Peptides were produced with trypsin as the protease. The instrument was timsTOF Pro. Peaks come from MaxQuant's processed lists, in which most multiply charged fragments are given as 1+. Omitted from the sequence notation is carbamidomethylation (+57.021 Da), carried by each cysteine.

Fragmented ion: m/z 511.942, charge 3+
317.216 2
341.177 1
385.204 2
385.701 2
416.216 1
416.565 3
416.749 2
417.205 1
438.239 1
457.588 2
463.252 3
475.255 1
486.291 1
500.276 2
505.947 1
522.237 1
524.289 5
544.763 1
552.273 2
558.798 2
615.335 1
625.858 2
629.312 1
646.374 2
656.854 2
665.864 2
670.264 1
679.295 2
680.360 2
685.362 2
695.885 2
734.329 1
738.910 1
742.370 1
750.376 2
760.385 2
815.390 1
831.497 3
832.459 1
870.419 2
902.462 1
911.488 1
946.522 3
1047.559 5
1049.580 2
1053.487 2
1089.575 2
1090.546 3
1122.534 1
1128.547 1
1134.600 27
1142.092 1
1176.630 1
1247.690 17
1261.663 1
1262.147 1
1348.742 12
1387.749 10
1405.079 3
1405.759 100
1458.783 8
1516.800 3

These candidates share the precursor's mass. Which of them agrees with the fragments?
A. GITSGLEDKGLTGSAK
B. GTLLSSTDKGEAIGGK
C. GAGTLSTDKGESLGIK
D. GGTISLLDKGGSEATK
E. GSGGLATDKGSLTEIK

Choose C, GAGTLSTDKGESLGIK.

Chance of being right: 0.99
Annotated peaks:
- 317.216: y3
- 646.374: y6
- 831.497: y8
- 946.522: y9
- 1047.559: y10
- 524.289: y10++
- 1134.600: y11
- 1247.690: y12
- 1348.742: y13
- 1405.759: y14
- 738.910: y15++
- 416.216: b9++
- 558.798: y11-H2O++
- 615.335: y12-H2O++
- 665.864: y13-H2O++
- 1387.749: y14-H2O
- 1458.783: y15-H2O
- 870.419: b10-H2O
- 629.312: b14-NH3++
- 685.362: b15-H2O++
- 505.947: parent-H2O+++